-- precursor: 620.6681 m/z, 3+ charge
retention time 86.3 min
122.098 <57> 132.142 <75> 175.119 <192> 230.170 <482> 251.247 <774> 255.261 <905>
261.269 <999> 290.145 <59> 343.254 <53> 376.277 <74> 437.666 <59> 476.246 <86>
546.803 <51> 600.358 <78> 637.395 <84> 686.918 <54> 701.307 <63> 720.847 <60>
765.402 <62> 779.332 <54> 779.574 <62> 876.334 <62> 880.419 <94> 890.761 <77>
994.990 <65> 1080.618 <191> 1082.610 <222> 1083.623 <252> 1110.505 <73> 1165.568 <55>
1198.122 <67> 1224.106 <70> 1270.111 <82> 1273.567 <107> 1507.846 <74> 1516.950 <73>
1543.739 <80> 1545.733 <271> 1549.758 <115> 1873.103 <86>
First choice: [TMT6plex]-K[TMT6plex]YTEQFESVDR
P(correct): 0.90
Modified residues: a TMT 6/10/11-plex tag on the N-terminus and a TMT 6/10/11-plex tag on K1
Elemental formula: C77[13C]8H132N18[15N]2O26
Calculated monoisotopic mass: 1858.9831 Da
Mass error: -0.3 ppm
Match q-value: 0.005
Order not fixed by the main ion series: T3-E4, Q5-E7, S8-V9
Ions assigned:
| m/z | ion |
|---|---|
| 175.119 | y1 |
| 230.170 | tag ion |
| 290.145 | y2 |
| 476.246 | y4 |
| 880.419 | y7 |
| 1110.505 | y9 |
| 1273.567 | y10 |

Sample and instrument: Organism(s): Mytilus galloprovincialis. The sample: run type: fraction series; material: gills; mixed conditions: control, solvent control (acetone) and TDCPP 10 µg/L at 7 and 28 days; extract: high pH reversed-phase peptide fraction; fraction: fraction 4. The sample was digested using trypsin. MS used: LTQ Orbitrap Elite.